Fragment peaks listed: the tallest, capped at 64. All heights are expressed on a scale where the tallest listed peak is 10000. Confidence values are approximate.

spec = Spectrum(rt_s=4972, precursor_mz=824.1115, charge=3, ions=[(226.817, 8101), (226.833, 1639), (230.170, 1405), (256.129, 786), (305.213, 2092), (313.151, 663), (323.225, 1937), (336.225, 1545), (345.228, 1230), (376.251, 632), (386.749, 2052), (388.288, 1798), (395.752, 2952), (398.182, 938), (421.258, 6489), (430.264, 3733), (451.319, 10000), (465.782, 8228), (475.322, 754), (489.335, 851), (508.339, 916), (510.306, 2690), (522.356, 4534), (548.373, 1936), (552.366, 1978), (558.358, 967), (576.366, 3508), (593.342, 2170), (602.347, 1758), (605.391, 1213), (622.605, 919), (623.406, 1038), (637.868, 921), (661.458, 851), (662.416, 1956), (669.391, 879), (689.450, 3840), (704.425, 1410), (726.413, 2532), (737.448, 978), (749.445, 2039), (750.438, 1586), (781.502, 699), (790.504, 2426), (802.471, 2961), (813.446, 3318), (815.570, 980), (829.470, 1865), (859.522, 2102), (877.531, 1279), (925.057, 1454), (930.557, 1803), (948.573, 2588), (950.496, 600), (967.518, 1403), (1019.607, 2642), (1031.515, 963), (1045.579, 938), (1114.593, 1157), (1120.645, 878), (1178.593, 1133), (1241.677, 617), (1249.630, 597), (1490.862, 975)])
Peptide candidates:
  [TMTpro]-GITITSAATTAFW[Dioxidation]SGM[Oxidation]AK[TMTpro] (probable)
Modifications: a TMTpro tag on the N-terminus, dioxidation on W13, oxidation on M16 and a TMTpro tag on K18
Formula: C97[13C]14H178N22[15N]4O34S
Explained intensity: 44%
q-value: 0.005
Neutral mass: 2469.313 Da
Stretches of unproven order: G1-I2
Fragment matches:
ion	m/z
y1	451.319
y2	522.356
y3	669.391
y4	726.413
y5	813.446
y6	1031.515
y7	1178.593
y8	1249.630
b2	475.322
b3	576.366
b4	689.450
b5	790.504
b6	877.531
b7	948.573
b8	1019.607
b9	1120.645
y3-CH4SO	605.391
y4-CH4SO	662.416
y5-CH4SO	749.445
y6-CH4SO	967.518
b3-H2O	558.358
b6-H2O	859.522
b7-H2O	930.557
a3	548.373
a4	661.458
tag ion	305.213

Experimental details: The sample was digested using trypsin. The experiment used Orbitrap Fusion Lumos as its mass spectrometer.